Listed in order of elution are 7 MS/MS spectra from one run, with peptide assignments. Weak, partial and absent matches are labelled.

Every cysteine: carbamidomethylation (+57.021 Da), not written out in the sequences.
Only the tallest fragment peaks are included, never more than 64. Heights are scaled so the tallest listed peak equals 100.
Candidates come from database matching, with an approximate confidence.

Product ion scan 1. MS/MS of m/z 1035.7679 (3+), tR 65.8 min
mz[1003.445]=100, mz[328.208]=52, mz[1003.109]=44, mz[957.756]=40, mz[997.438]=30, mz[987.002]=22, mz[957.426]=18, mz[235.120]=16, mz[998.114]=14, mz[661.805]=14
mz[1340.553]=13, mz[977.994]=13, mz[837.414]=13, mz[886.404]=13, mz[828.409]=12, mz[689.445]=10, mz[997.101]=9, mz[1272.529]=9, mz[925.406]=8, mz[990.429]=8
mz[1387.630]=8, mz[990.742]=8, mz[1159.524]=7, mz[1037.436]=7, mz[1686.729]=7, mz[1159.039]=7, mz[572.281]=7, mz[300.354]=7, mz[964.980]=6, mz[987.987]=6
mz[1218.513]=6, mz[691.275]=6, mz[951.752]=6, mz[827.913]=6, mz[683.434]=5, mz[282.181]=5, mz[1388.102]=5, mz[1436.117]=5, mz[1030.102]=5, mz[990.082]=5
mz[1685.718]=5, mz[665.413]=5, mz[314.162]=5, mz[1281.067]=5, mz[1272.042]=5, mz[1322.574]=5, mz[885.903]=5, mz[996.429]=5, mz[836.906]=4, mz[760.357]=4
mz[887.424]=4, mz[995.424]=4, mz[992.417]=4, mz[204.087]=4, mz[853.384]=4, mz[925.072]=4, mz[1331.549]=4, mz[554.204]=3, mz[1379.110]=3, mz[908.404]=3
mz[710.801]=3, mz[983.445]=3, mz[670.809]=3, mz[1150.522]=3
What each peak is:
235.120	b2
314.162	b3-H2O
328.208	y2
572.281	y4
661.805	y10-H3PO4(2+)
691.275	b6
710.801	y10(2+)
853.384	y7-H3PO4
908.404	b15-NH3(2+)
983.445	b8-NH3
990.082	y23(3+)
1003.109	precursor-H3PO4(3+)
1003.445	precursor-H3PO4(3+) 13C
1030.102	precursor-NH3(3+)
1159.039	y18-H3PO4(2+)
1218.513	b20-H3PO4(2+)
1281.067	y20-H3PO4(2+)
1322.574	y10-H3PO4
1340.553	b22-H3PO4(2+)
1436.117	y22(2+)
1685.718	b14
1686.729	b14 13C
Candidates:
* HPPDEDFR[+6.0201]SPQEEDFR[+6.0201]CPS[+79.9663]DEDFR[+6.0201]: 90%
Modified residues: a heavy SILAC label on R8, a heavy SILAC label on R16, phosphorylation on S19 and a heavy SILAC label on R24 | Share of listed intensity explained: 47% | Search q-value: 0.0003

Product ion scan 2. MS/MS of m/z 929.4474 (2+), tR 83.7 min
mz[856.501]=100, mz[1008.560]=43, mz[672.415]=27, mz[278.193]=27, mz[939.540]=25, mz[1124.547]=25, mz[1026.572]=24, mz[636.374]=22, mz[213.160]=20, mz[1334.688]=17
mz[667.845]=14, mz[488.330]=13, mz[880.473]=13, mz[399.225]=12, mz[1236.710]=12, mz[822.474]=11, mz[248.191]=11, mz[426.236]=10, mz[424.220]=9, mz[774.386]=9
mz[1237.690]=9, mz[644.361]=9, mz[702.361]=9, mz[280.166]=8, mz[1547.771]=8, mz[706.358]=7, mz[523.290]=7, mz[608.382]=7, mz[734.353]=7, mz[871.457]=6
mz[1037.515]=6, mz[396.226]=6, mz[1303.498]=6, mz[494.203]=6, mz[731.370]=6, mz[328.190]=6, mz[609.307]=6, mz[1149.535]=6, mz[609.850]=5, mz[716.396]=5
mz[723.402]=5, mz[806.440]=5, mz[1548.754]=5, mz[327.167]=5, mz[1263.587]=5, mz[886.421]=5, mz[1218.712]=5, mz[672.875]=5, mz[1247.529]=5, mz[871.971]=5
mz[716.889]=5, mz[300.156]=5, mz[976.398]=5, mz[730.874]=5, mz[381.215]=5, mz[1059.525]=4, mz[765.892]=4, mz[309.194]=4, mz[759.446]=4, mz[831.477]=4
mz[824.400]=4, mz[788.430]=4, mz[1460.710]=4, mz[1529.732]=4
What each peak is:
213.160	b2
278.193	y2
426.236	b5-H3PO4
488.330	y4
523.290	b6-H3PO4
636.374	b7-H3PO4
667.845	y12(2+)
672.415	y6
702.361	y13-H3PO4(2+)
706.358	a7
723.402	b8-H3PO4
730.874	y14-H3PO4(2+)
731.370	y14-H3PO4(2+) 13C
734.353	b7
759.446	y7
774.386	y15-H3PO4(2+)
856.501	y8
939.540	y9-H3PO4
1026.572	y10-H3PO4
1037.515	y9
1124.547	y10
1236.710	y12-H3PO4
1334.688	y12
1547.771	y15-H3PO4
Candidates:
* IVSGS[+79.9663]PIST[+79.9663]PSPSPLPR[+6.0201]: 95%
Modified residues: phosphorylation on S5, phosphorylation on T9 and a heavy SILAC label on R17 | Share of listed intensity explained: 59% | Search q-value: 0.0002

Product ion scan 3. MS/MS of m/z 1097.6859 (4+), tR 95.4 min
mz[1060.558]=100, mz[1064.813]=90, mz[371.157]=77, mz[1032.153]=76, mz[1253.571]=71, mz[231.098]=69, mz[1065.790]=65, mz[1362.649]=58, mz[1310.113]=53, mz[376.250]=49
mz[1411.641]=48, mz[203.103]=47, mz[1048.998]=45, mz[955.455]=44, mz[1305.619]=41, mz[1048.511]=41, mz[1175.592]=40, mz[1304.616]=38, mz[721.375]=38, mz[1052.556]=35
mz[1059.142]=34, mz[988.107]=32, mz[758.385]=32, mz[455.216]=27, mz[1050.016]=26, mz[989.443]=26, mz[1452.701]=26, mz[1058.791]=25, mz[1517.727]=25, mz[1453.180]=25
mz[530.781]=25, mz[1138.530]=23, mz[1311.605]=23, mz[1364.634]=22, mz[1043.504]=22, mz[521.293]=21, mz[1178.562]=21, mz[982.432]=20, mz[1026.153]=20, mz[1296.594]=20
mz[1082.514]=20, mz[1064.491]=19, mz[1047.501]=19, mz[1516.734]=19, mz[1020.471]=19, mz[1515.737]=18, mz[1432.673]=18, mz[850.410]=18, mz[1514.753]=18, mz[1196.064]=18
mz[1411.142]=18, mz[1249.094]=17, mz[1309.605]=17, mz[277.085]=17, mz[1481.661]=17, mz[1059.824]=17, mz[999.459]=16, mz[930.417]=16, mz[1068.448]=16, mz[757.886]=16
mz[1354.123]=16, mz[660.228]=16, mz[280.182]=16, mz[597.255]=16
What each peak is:
277.085	b2
280.182	y2
660.228	b7-H3PO4
1138.530	y19(2+)
1196.064	y20(2+)
1253.571	y21(2+)
1310.113	y22(2+)
1452.701	y25(2+)
Candidates:
* M[+15.9949]ES[+79.9663]EGGADDS[+79.9663]AEEGDLLDDDDNEDR[+6.0201]GDDQLELIK[+4.0251]DDEK[+4.0251]: 60%

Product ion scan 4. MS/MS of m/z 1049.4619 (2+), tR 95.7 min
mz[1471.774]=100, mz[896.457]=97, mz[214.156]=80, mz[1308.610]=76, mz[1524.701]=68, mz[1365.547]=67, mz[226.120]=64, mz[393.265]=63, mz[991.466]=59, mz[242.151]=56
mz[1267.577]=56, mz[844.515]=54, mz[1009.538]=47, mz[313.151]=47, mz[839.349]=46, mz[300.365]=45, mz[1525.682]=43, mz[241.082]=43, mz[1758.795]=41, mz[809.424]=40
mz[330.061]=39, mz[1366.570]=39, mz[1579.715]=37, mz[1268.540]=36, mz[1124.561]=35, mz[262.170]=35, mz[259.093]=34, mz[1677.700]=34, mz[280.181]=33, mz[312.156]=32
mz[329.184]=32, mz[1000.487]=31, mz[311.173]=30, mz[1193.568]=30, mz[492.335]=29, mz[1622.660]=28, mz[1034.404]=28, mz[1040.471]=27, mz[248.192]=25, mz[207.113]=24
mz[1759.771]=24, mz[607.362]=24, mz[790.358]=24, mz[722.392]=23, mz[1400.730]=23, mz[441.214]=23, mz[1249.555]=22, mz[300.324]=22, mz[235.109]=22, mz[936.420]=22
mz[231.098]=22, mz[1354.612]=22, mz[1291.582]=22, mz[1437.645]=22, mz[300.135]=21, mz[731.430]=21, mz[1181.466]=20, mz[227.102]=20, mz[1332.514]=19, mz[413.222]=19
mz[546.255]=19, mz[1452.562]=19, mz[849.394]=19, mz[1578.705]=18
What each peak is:
207.113	internal SF-CO
214.156	a2
235.109	internal SF
242.151	b2
262.170	y2-H2O
280.181	y2
311.173	b3-H2O
312.156	b3-NH3
329.184	b3
393.265	y3
492.335	y4
546.255	b5-NH3
607.362	y5
722.392	y6
809.424	y7
896.457	y8
1009.538	y9
1124.561	y10
1291.582	y11
1308.610	y12-H3PO4
1437.645	y13-H3PO4
1524.701	y14-H3PO4
1622.660	y14
1758.795	y16-H3PO4
Candidates:
* QLSFSEDS[+79.9663]DLSSDDVLEK[+4.0251]: 99%
Modified residues: phosphorylation on S8 and a SILAC label on K18 | Share of listed intensity explained: 42% | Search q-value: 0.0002

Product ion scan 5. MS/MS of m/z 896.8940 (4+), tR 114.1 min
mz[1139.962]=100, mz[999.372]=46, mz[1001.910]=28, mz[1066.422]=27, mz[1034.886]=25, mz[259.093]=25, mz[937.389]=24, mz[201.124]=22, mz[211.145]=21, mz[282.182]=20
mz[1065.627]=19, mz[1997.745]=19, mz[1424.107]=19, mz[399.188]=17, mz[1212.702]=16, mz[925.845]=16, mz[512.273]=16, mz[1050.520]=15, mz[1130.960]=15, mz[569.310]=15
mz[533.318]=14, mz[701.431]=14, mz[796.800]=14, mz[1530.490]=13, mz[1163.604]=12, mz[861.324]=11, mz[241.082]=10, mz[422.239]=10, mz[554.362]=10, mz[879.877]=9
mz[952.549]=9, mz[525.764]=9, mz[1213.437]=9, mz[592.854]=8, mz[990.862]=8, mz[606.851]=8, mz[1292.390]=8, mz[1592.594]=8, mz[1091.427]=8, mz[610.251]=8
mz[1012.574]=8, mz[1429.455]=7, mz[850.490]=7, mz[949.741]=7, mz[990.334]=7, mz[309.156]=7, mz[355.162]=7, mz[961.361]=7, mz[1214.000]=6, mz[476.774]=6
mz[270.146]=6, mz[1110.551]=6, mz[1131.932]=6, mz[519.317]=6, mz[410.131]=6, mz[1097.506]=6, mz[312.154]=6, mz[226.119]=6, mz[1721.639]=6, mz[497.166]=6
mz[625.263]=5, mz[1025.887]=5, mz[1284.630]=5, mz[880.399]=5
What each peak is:
201.124	b2
211.145	internal PL
226.119	internal PQ
259.093	y2-H2O
270.146	b3-H3PO4
282.182	internal PLA
309.156	internal PPN
355.162	internal PQE
399.188	b4-H3PO4
410.131	internal IS[+79.9663]E
422.239	internal PPNL
497.166	b4
512.273	b5-H3PO4
569.310	internal PPNLF
610.251	b5
949.741	y24(3+)
990.862	y16-NH3(2+)
999.372	y16(2+)
1025.887	y17-H2O(2+)
1034.886	y17(2+)
1091.427	y18(2+)
1130.960	y19-H2O(2+)
1139.962	y19(2+)
1292.390	y10
1424.107	y24(2+)
1429.455	y11
1530.490	y12
1997.745	y16
Candidates:
* SIS[+79.9663]EIKPPNLFPLAPQEITHCHDEDDDEEE: 85%
Modified residues: phosphorylation on S3 | Share of listed intensity explained: 55% | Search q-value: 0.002

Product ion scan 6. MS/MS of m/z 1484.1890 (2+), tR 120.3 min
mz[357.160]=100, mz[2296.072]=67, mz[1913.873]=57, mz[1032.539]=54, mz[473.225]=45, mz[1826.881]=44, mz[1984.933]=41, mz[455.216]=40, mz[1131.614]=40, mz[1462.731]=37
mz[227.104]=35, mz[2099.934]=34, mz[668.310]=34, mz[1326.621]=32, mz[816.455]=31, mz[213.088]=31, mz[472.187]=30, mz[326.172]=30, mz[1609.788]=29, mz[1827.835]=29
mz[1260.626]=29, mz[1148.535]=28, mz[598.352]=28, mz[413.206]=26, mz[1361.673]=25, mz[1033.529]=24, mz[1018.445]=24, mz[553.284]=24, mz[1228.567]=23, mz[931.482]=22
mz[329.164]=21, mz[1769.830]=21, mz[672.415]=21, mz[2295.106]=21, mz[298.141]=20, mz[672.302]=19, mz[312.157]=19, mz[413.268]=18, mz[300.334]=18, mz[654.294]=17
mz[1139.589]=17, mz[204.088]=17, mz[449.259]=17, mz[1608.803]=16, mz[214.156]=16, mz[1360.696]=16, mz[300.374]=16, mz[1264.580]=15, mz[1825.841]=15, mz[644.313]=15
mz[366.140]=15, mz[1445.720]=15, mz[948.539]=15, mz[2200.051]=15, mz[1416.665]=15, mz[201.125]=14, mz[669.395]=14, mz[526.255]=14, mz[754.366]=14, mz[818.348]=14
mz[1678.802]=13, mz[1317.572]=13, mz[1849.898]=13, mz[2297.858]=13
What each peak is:
201.125	internal SL
298.141	b3-H2O
312.157	internal PVD
357.160	internal PVC
413.206	b4
413.268	y3
472.187	internal CPVD
598.352	y5
654.294	b6-H2O
668.310	internal PVCPVD
669.395	y6
672.302	b6
816.455	y7
931.482	y8
1032.539	y9
1131.614	y10
1148.535	y21(2+)
1228.567	y22(2+)
1260.626	y11
1326.621	y24(2+)
1361.673	y12
1445.720	y13-NH3
1462.731	y13
1609.788	y14
1769.830	y15
1826.881	y16
1913.873	y17
1984.933	y18
2099.934	y19
2296.072	y21
Candidates:
* DSLPVCPVDASGCFTTEVTDFAGQYVK[+4.0251]: 99%
Modified residues: a SILAC label on K27 | Share of listed intensity explained: 59% | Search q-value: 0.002

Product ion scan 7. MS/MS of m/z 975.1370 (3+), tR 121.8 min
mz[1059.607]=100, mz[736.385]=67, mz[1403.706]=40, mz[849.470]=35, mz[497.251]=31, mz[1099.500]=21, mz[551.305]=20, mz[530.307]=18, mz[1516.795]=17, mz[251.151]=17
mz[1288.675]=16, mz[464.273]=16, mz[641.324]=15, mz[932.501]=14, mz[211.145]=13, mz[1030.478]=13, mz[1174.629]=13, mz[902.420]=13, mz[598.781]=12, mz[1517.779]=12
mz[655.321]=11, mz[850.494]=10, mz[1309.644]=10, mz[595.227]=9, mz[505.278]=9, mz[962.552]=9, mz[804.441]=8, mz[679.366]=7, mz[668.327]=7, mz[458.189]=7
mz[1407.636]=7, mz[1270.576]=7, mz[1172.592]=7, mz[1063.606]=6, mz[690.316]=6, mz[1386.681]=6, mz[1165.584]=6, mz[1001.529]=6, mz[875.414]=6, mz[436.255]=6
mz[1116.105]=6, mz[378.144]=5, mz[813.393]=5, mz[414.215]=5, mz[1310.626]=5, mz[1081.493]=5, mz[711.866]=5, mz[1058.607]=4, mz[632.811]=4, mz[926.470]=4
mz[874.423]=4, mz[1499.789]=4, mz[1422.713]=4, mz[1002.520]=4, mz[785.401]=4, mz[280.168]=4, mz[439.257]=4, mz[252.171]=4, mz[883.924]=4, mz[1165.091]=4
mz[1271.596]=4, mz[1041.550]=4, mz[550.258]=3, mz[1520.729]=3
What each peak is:
211.145	internal PL
251.151	b2
378.144	internal S[+79.9663]PI
414.215	b3
436.255	internal PPLQ
439.257	internal PIID
458.189	internal IDND
464.273	y3
497.251	b4-H3PO4
530.307	y9(2+)
550.258	b9-H3PO4(2+)
551.305	y4
595.227	b4
598.781	b10-H3PO4(2+)
655.321	b11-H3PO4(2+)
668.327	internal PIIDND
679.366	y5
711.866	b12-H3PO4(2+)
736.385	y6
804.441	b7-H3PO4
849.470	y7
874.423	a7
902.420	b7
932.501	b8-H3PO4
962.552	y8
1030.478	b8
1059.607	y9
1099.500	b9-H3PO4
1116.105	y20-H3PO4(2+)
1165.091	y20(2+)
1165.584	y20(2+) 13C
1174.629	y10
1270.576	b22-NH3(2+)
1288.675	y11
1309.644	b11-H3PO4
1386.681	y12-NH3
1403.706	y12
1422.713	b12-H3PO4
1516.795	y13
Candidates:
* LHYT[+79.9663]PPLQS[+79.9663]PIIDNDPLLGQSPWR[+6.0201]: 99%
Modified residues: phosphorylation on T4, phosphorylation on S9 and a heavy SILAC label on R24 | Share of listed intensity explained: 81% | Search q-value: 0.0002

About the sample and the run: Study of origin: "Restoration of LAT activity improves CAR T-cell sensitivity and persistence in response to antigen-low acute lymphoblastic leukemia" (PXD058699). The sample analysed here came from Homo sapiens. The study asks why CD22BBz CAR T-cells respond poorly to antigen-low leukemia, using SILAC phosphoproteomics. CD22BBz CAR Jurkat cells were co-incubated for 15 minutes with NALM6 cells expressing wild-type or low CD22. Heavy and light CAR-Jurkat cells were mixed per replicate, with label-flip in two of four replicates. Experimental condition: strain: Jurkat (CD22BBz CAR clone) co-incubated with NALM6; material: cells; time: 15 min co-incubation; extract: phosphopeptides (TiO2 and Fe-NTA enrichment); fraction: high pH fraction 11. Proteins were subjected to digestion with trypsin. Acquired on Q Exactive HF-X with HCD.